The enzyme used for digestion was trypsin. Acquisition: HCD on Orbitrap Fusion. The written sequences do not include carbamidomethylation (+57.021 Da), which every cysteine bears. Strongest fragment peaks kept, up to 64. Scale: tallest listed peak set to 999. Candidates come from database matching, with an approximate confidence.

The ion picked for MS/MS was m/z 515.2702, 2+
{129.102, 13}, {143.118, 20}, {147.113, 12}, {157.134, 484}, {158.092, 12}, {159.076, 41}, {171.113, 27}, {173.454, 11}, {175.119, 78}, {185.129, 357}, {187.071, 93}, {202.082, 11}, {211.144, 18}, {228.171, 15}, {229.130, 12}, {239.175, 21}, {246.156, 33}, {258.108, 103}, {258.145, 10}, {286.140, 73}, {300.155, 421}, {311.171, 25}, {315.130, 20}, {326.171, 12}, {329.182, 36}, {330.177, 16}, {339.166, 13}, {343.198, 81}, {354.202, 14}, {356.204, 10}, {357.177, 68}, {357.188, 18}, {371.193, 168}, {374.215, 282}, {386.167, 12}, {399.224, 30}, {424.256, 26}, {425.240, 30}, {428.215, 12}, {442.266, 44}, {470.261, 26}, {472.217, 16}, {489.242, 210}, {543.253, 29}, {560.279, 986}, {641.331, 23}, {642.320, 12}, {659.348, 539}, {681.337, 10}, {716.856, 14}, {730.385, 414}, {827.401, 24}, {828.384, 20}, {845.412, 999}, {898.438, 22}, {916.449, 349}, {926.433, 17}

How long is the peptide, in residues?
It has 10 residues.

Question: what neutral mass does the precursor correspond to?
Neutral mass = 2 × (m/z − 1.00728) = 1028.526 Da.

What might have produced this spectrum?
- LADAVADQAR, probability 0.99

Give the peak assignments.
internal AV-CO (143.118), a2 (157.134), y1-NH3 (158.092), internal AD-CO (159.076), internal AV (171.113), y1 (175.119), b2 (185.129), internal AD (187.071), y2-NH3 (229.130), y2 (246.156), internal ADA (258.108), internal DAV (286.140), b3 (300.155), internal ADQ (315.130), y6 2+ (330.177), a4 (343.198), y3-H2O (356.204), internal ADAV (357.177), y3-NH3 (357.188), b4 (371.193), y3 (374.215), internal ADQA (386.167), a5 (442.266), b5 (470.261), y4-NH3 (472.217), y4 (489.242), y5-NH3 (543.253), y5 (560.279), y6-H2O (641.331), y6-NH3 (642.320), y6 (659.348), y7 (730.385), y8-H2O (827.401), y8-NH3 (828.384), y8 (845.412), y9-H2O (898.438), y9 (916.449)

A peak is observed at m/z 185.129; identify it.
You are looking at b2 at m/z 185.129, which corresponds to the first 2 residues (LA), charge 1+.

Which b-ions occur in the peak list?
b2, b3, b4 and b5.

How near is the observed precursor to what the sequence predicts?
The calculated m/z is 515.2698, so the error is +0.8 ppm.